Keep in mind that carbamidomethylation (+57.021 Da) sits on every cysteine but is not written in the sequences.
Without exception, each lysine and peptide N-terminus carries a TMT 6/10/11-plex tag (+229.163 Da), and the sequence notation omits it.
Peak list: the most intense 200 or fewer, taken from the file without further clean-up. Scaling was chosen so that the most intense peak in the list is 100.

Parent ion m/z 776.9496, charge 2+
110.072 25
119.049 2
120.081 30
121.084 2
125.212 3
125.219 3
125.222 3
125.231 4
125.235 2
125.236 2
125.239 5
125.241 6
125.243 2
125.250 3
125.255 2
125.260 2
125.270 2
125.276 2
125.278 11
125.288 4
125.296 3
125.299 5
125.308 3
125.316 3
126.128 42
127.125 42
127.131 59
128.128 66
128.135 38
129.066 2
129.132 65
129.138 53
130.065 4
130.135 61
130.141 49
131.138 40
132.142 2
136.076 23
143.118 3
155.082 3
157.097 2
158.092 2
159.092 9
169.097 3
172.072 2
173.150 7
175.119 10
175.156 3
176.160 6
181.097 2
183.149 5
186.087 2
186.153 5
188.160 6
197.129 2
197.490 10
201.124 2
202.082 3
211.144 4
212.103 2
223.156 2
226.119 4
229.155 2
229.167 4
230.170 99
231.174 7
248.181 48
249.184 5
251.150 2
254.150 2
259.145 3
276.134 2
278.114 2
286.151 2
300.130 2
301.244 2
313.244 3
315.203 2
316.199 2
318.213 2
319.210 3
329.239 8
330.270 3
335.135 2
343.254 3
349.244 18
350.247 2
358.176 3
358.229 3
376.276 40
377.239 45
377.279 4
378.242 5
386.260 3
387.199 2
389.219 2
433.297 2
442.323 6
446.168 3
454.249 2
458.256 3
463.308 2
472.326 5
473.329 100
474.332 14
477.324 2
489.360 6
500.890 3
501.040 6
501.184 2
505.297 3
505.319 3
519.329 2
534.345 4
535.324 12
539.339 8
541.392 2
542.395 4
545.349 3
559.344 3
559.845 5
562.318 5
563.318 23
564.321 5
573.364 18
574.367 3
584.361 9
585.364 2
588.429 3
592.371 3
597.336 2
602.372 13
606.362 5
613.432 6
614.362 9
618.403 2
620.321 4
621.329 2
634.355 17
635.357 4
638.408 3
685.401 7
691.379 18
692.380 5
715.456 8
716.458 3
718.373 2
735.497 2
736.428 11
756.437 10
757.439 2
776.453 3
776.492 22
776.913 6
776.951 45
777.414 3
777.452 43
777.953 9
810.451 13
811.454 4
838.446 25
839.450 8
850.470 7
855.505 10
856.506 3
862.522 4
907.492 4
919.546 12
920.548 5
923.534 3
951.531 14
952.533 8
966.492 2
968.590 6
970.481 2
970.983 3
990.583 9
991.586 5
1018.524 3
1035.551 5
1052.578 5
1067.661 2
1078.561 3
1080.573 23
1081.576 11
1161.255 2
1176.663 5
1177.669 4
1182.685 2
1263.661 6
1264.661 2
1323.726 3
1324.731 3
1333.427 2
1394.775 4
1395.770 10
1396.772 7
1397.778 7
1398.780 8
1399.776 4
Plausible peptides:
  FWAGFLEPK	99%
Mods: only the fixed ones
Molecular formula: C72[13C]8H115N13[15N]2O16
Calculated monoisotopic mass: 1551.8855 Da
Precursor mass error: -0.6 ppm
Share of listed intensity explained: 67%
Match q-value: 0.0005
Protein match: NADH dehydrogenase [ubiquinone] 1 beta subcomplex subunit 6 (ndufb6, A0A8C5FKH0)
Location: 46-54
Protein's organism: Gadus morhua
Fragment annotation:
imm F 120.081
imm F M+1 121.084
reporter 126.128
reporter 127.125
reporter 127.131
reporter 128.128
reporter 128.135
int. AG 129.066
reporter 129.132
reporter 129.138
reporter 130.135
reporter 130.141
reporter 131.138
reporter M+1 132.142
imm W 159.092
whole tag 230.170
whole tag M+1 231.174
int. AGF 276.134
a1 349.244
a1 M+1 350.247
y4^2 358.229
y1 376.276
b1 377.239
y1 M+1 377.279
b1 M+1 378.242
int. AGFL 389.219
y2 473.329
y2 M+1 474.332
a2 535.324
b2 563.318
b2 M+1 564.321
y3-H2O 584.361
y3-H2O M+1 585.364
y3 602.372
a3 606.362
b3 634.355
b3 M+1 635.357
b4 691.379
b4 M+1 692.380
y4 715.456
y4 M+1 716.458
precursor^2 776.951
precursor^2 M+1 777.452
precursor^2 M+2 777.953
a5 810.451
a5 M+1 811.454
b5 838.446
b5 M+1 839.450
y5 862.522
y6 919.546
y6 M+1 920.548
a6 923.534
b6 951.531
b6 M+1 952.533
y7 990.583
y7 M+1 991.586
a7 1052.578
b7 1080.573
b7 M+1 1081.576
y8 1176.663
y8 M+1 1177.669
Probably co-isolated: NNPYTFWTNPQFVIK [z=3] - b2 458.256, y2 489.360, y3 588.429, b4 718.373, y4 735.497, b6 966.492

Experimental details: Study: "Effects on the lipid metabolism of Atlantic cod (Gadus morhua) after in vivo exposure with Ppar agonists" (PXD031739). The sample originates from Gadus morhua. Recorded for this sample: material: liver. Digestion enzyme: trypsin. MS2 spectra: HCD, acquired on Q Exactive.